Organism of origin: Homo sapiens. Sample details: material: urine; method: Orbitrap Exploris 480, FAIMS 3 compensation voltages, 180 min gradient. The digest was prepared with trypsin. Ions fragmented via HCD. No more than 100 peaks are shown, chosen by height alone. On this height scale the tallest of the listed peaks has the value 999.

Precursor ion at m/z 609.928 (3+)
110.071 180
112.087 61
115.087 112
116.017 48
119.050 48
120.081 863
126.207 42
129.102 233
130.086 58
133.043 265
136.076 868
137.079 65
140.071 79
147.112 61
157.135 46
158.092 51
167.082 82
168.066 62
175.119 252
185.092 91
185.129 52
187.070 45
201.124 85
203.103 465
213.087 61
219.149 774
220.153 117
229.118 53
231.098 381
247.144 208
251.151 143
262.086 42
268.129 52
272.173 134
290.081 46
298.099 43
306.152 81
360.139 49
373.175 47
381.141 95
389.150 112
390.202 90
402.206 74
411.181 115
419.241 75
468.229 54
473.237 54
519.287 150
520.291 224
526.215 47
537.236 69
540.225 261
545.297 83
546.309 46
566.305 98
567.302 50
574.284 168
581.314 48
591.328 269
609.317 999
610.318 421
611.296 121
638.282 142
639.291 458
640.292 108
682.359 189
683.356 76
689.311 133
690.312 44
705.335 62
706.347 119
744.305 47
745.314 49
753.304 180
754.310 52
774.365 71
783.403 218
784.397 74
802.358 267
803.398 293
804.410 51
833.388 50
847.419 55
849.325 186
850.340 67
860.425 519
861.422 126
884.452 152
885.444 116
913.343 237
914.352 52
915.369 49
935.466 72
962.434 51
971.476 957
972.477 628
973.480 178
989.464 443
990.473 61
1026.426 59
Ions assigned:
mz,ion
136.076,imm. Y
639.291,b5
802.358,b6
133.043,imm. C(cam)
540.225,b4
913.343,y7
129.102,y1-18
110.071,imm. H
753.304,y6
574.284,y5-64
251.151,b2
638.282,y5
689.311,y6-64
611.296,a5
411.181,b3
389.150,internal C(+57.02)EV
640.292,b5 isotope
390.202,y3
774.365,a6
537.236,y4
137.079,imm. Y isotope
147.112,y1
1026.426,y8
130.086,y1-17
473.237,y4-64
914.352,y7 isotope
754.310,y6 isotope
962.434,y8-64
373.175,y3-17
690.312,y6-64 isotope
Proposed sequence: LHC(+57.02)EVYLC(+57.02)DTM(+15.99)NEK [0.99]
Modified residues: carbamidomethylation on C3, carbamidomethylation on C8 and oxidation on M11; Molecular formula: C75H118N20O27S3; Calculated mass: 1826.7637 Da; Bonds covered: 11 of 13; Source protein: Uromodulin (UMOD, P07911); Position in protein: 564-577; Precursor neutral mass: 1826.762 Da